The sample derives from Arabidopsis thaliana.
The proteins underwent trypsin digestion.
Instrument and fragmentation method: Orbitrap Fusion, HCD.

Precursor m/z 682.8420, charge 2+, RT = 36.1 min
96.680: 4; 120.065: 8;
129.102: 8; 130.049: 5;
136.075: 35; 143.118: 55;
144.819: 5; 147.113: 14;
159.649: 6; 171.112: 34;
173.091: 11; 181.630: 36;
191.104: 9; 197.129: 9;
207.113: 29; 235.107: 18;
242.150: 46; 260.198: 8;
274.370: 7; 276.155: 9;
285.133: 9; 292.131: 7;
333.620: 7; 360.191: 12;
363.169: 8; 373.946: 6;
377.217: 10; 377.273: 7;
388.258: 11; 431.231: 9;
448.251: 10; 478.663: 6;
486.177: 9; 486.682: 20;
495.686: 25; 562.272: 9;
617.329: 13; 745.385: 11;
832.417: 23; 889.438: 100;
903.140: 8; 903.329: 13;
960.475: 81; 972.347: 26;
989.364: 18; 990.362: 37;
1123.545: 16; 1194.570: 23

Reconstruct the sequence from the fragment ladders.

The precursor at m/z 682.8420 with charge 2+ has a neutral mass of 1363.669 Da.

y series (read from the C-terminus; start 19.018, water plus a proton):
y1 147.113: +128.095 = K
y2 260.198: +113.085 = L/I
y3 388.258: +128.060 = Q
y5 617.329: +229.071 = tentatively D + N, order unknown
y6 745.385: +128.056 = Q
y7 832.417: +87.032 = S
y8 889.438: +57.021 = G
y9 960.475: +71.037 = A
y10 1123.545: +163.070 = Y
y11 1194.570: +71.025 = A
Step from the last y ion to MH+: 170.11 = tentatively A + V, or G + L/I, order unknown

b fragments, read from the N-terminus, starting with one proton (1.007):
b2 171.112: +170.105 = tentatively A + V, or G + L/I, order unknown
b3 242.150: +71.038 = A

Together the steps give [gap 170.105]AYAGSQ[gap 229.071]QLK, with each open stretch written as its mass. L stands for leucine or isoleucine, which have the same mass.

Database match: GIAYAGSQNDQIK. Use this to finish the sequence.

170.105 Da is GI, whose residues add up to 170.106.
229.071 Da is ND, whose residues add up to 229.070.
Total: 1363.673 Da calculated, 1363.669 Da from the precursor.

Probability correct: 99%
Annotation:
y1-H2O+	129.10
Imm-Y	136.08
a2+	143.12
y1+	147.11
b2+	171.11
AY-CO internal	207.11
AY internal	235.11
b3+	242.15
y2+	260.20
YAG internal	292.13
AYAG internal	363.17
y3+	388.26
y10++	562.27
y5+	617.33
y6+	745.39
y7+	832.42
y8+	889.44
y9+	960.48
y10+	1123.55
y11+	1194.57